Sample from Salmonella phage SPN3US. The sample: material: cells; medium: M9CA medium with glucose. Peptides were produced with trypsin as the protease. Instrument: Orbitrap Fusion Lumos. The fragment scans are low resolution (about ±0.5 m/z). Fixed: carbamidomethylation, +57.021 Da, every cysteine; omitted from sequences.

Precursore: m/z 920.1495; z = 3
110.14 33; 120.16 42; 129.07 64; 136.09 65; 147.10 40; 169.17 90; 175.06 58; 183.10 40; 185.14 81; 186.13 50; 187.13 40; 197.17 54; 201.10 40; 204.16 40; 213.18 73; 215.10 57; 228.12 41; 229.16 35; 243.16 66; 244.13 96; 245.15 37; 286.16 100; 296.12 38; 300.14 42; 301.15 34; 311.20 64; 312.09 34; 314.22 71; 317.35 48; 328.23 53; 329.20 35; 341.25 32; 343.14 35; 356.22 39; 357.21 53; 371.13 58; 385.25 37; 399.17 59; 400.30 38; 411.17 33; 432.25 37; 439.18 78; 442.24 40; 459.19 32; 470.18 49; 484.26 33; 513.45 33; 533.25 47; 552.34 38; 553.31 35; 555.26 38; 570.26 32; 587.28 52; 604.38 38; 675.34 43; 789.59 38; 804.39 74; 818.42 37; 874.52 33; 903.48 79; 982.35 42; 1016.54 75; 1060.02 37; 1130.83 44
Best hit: LVTYQTDANGQPVNQILVEAATDIGK (0.90)
Matched intensity: 31%
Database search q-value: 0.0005
Residues the ladder does not order: L1-V2, Y4-I16
Peaks accounted for:
129.07 → y1-H2O
136.09 → Imm-Y
147.10 → y1
185.14 → a2
204.16 → y2
213.18 → b2
286.16 → a3
314.22 → b3
317.35 → y3
432.25 → y4
533.25 → y5
604.38 → y6
675.34 → y7
804.39 → y8
903.48 → y9
1016.54 → y10